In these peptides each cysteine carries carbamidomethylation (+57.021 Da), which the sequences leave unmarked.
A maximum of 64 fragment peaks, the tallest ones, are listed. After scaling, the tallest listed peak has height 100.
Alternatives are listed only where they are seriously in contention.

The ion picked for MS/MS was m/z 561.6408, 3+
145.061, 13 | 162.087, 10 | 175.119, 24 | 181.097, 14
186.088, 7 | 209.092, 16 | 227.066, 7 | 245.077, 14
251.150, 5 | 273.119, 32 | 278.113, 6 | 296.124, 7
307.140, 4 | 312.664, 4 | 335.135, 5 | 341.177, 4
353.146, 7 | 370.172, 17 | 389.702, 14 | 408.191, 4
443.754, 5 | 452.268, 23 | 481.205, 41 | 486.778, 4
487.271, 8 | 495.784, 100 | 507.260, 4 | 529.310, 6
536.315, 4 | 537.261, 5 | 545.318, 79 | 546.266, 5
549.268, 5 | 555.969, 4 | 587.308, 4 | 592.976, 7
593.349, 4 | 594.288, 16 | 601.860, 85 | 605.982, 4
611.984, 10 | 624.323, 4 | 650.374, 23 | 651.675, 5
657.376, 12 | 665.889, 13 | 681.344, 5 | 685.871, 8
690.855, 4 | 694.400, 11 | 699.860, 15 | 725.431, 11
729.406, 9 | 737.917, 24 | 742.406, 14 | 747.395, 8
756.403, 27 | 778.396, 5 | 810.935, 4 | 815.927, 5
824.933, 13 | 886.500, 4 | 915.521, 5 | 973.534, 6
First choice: (pyro)-QPSGQLVSPRPAGLHR
Certainty: 99%
Calculated mass: 1681.9012 Da
Residues the ladder does not order: Q1-P2, P9-R10, P11-H15
Interpreted peaks:
int SG	145.061
y1	175.119
a2	181.097
int GQ	186.088
b2	209.092
int LH	251.150
int SGQ	273.119
b3-H2O	278.113
b3	296.124
b4-H2O	335.135
b4	353.146
int PSGQ	370.172
y8-NH3²⁺	443.754
y8²⁺	452.268
b5	481.205
y9-H2O²⁺	486.778
y9-NH3²⁺	487.271
y9²⁺	495.784
y10-H2O²⁺	536.315
y10²⁺	545.318
p-NH3³⁺	555.969
y11-NH3²⁺	593.349
b6	594.288
y11²⁺	601.860
y6	650.374
y12-NH3²⁺	657.376
y12²⁺	665.889
y13²⁺	694.400
y14-NH3²⁺	729.406
y14²⁺	737.917
y8-NH3	886.500
y9-NH3	973.534

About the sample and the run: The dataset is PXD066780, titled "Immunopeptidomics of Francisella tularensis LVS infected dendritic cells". Digestion protocol: none (no protease). Recorded on Q Exactive.